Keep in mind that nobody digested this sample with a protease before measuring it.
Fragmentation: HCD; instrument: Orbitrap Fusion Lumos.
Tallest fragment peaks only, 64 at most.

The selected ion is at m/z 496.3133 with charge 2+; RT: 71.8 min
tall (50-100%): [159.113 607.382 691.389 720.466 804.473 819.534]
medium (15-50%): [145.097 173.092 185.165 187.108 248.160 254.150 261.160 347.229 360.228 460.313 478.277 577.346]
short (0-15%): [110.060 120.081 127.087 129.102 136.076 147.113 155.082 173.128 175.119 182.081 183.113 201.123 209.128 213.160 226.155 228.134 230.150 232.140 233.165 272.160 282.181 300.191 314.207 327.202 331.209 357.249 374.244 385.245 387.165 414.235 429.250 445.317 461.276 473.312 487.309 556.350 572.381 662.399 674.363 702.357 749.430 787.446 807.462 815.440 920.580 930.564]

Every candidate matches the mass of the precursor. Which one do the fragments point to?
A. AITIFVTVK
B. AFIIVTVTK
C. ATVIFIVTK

C = ATVIFIVTK.

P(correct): 99%
Fragment assignments:
mz,ion
720.466,y6
607.382,y5
819.534,y7
254.150,b3-H2O
173.092,b2
145.097,a2
185.165,VI-CO internal
248.160,y2
347.229,y3
460.313,y4
261.160,IF internal
360.228,VIF internal
173.128,TV-CO internal
473.312,VIFI internal
374.244,IFI internal
213.160,VI internal
201.123,TV internal
155.082,b2-H2O
120.081,imm. F
233.165,IF-CO internal
147.113,y1
920.580,y8
272.160,b3
461.276,TVIF internal
129.102,y1-H2O
183.113,TV-H2O internal
487.309,p-H2O(2+)
314.207,TVI internal
230.150,y2-H2O
385.245,b4
357.249,a4
Another precursor seems to contribute: SVINVFVGR (2+, m/z 495.79): y1 175.119, b2 187.108, y2 232.140, b3 300.191, y3 331.209, b4 414.235, y4 478.277, y5 577.346, y6 691.389, y7 804.473